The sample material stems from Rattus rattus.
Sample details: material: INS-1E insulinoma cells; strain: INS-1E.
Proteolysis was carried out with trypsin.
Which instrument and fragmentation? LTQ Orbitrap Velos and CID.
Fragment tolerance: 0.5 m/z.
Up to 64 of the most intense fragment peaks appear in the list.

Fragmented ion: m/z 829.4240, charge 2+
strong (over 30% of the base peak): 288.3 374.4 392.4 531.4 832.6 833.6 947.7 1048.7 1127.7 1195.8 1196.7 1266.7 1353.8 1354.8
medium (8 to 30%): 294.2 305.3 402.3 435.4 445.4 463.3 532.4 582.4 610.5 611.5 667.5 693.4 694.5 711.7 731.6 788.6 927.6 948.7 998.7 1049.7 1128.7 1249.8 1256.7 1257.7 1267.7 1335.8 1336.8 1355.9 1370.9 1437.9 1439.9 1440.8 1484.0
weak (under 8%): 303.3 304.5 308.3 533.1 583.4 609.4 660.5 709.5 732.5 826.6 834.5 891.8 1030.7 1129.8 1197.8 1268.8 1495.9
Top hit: [iTRAQ8plex]-SAFTDTAEENIR (90%)
Monoisotopic mass: 1656.8262 Da | Bonds covered: 11 of 11 | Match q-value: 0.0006 | From protein: Sorting nexin 7 (Snx7, F7EXP7)
Marked peaks:
y2 288.3
b1 392.4
y3 402.3
a2 435.4
b2-18 445.4
b2 463.3
y4 531.4
y4+i 532.4
a3 582.4
b3 610.5
b3+i 611.5
y5 660.5
b4-18 693.4
b4-18+i 694.5
b4 711.7
y6 731.6
y6+i 732.5
b5 826.6
y7 832.6
y7+i 833.6
b6 927.6
y8 947.7
y8+i 948.7
b7 998.7
y9-18 1030.7
y9 1048.7
y9+i 1049.7
b8 1127.7
b8+i 1128.7
y10 1195.8
y10+i 1196.7
y11-17 1249.8
b9 1256.7
b9+i 1257.7
y11 1266.7
y11+i 1267.7
b10-17 1353.8
b10-17+i 1354.8
b10 1370.9
b11 1484.0